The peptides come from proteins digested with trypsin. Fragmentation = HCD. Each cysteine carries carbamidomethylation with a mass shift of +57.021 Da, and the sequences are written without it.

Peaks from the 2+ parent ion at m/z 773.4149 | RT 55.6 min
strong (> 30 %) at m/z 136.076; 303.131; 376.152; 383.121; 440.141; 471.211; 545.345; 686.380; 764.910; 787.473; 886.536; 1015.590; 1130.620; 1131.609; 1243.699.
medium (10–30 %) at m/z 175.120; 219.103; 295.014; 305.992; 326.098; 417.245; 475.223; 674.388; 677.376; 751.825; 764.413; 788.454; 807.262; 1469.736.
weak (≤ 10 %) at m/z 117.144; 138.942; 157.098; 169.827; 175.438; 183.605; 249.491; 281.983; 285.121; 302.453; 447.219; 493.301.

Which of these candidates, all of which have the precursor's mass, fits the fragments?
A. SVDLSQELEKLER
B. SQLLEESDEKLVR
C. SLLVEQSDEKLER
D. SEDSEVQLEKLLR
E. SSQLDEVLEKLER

Answer E: SSQLDEVLEKLER.

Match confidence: very high, 99%
Annotation: 175.12: y1; 417.25: y3; 545.35: y4; 674.39: y5; 787.47: y6; 886.54: y7; 1015.59: y8; 1130.62: y9; 1243.70: y10; 686.38: y11++; 303.13: b3; 677.38: y11-H2O++; 285.12: b3-H2O; 764.41: prec-H2O++; 764.91: prec-NH3++